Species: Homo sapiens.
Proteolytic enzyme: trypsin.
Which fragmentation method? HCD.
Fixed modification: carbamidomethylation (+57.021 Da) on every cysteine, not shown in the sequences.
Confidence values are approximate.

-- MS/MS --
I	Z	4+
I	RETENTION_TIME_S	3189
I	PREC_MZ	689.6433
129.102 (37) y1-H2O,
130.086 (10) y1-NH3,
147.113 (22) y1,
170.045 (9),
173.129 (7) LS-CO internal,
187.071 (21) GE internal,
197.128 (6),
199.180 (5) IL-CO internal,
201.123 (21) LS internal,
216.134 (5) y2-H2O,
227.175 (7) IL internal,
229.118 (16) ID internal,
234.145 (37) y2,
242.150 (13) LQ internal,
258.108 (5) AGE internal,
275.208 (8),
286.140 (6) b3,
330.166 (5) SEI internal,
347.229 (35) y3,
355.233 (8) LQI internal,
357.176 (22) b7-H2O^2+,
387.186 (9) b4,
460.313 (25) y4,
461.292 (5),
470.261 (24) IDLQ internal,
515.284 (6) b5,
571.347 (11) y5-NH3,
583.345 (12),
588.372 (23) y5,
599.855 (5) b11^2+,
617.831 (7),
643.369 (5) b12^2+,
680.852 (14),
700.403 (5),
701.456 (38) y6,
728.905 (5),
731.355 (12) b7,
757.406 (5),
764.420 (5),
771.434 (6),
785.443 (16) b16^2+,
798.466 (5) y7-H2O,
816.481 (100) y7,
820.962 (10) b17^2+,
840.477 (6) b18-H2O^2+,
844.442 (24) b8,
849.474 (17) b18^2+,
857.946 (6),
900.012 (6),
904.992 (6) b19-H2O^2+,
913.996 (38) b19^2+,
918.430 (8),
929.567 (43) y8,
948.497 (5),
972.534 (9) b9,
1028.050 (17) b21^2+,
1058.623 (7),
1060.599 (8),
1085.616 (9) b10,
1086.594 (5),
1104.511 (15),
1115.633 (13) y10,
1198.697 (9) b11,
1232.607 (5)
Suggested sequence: IGDTKSEIKILSIGGGAGEIDLQILSK (secure)
Modified residues: none
Chemical formula: C121H211N31O41
Theoretical neutral mass: 2754.5379 Da
Error: +2.3 ppm
Backbone bonds with an ion: 20 of 26
Source protein: Histamine N-methyltransferase (HNMT, P50135)
Organism: Homo sapiens
Order not fixed by the main ion series: I1-D3, S6-E7, I13-G16